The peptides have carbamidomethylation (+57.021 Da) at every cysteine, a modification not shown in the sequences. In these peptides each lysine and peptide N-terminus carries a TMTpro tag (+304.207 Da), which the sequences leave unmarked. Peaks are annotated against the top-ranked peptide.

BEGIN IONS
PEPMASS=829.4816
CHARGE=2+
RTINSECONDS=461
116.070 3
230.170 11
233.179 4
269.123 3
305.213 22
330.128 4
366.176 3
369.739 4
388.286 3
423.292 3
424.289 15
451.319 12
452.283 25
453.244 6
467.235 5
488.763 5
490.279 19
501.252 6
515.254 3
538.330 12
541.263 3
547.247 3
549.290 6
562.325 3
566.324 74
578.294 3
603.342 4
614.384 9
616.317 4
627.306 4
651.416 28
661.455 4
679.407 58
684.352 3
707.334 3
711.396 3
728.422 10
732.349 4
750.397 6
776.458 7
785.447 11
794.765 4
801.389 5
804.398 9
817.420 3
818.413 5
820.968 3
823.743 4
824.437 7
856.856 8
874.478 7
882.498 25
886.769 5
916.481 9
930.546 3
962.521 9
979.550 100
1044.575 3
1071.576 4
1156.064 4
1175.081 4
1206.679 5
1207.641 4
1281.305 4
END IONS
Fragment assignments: y6 979.550, b2 566.324, b3 679.407, a3 651.416, y5 882.498, b1 452.283, whole tag 305.213, y6 2+ 490.279, a1 424.289, y1 451.319, a2 538.330, y4 785.447, y3 728.422, y6-NH3 962.521, y2 614.384, b4 776.458, y8 1206.679, b8 1207.641, y3-NH3 711.396, precursor-NH3 2+ 820.968, PGN internal 269.123, b7 1044.575, PPGN internal 366.176
Interpretation: FNLPPGNYK (0.99)
Mods: only the fixed ones; Elemental formula: C66[13C]14H122N14[15N]4O19; Share of listed intensity explained: 70%; Source protein: Fibroblast growth factor 1 (FGF1, P05230)

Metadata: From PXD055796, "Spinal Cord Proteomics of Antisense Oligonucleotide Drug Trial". The sample originates from Homo sapiens. Recorded for this sample: run type: fraction series; material: spinal cord tissue; extract: high-pH reversed-phase peptide fraction; fraction: 28. Proteins were subjected to digestion with trypsin. Fragment spectra were generated by HCD and measured on Orbitrap Astral.